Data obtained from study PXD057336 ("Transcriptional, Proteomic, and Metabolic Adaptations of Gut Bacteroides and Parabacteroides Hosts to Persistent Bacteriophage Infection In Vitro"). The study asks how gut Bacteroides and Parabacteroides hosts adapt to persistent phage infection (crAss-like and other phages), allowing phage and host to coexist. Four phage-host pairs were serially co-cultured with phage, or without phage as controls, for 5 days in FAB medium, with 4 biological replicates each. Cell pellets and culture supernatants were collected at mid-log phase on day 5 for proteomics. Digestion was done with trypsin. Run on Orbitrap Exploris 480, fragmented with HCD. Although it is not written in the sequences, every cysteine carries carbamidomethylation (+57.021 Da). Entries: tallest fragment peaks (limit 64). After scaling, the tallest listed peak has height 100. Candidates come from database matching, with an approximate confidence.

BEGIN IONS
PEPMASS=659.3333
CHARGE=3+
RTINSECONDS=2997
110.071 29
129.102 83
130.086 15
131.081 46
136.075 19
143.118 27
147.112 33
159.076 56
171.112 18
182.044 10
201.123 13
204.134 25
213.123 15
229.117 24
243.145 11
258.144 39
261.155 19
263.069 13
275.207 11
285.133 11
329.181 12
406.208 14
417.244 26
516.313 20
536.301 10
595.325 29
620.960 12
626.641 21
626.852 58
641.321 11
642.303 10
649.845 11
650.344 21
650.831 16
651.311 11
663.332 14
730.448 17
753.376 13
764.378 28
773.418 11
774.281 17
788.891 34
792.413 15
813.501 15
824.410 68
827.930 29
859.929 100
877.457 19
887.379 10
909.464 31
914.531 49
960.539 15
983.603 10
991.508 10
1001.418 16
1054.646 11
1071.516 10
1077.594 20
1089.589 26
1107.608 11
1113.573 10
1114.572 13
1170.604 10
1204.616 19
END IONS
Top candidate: SAVAAAM[Oxidation]NHFGVTEADLKK, 99%
Mods: oxidation on M7
Elemental formula: C85H138N24O28S
Monoisotopic mass: 1974.9833 Da
Explained intensity: 46%
Bond coverage: 9 of 18
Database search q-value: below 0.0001
Measured neutral mass: 1974.978 Da
Residues whose order the peaks leave open: S1-A2, M7-H9, G11-L17
Interpreted peaks: 110.071 (immonium H) | 129.102 (y1-H2O) | 130.086 (y1-NH3) | 131.081 (a2) | 147.112 (y1) | 159.076 (b2) | 258.144 (b3) | 275.207 (y2) | 329.181 (b4) | 753.376 (y13++) | 788.891 (y14++) | 792.413 (y15-CH4SO++) | 824.410 (y15++) | 827.930 (y16-CH4SO++) | 859.929 (y16++) | 909.464 (y17++) | 960.539 (y9) | 1089.589 (y10-H2O) | 1107.608 (y10)
Likely co-fragmented peptide: IDSGSQTIVGVNK/2 at m/z 659.35, with 229.117 (b2) | 261.155 (y2) | 417.244 (y4) | 516.313 (y5) | 730.448 (y7) | 1204.616 (y12)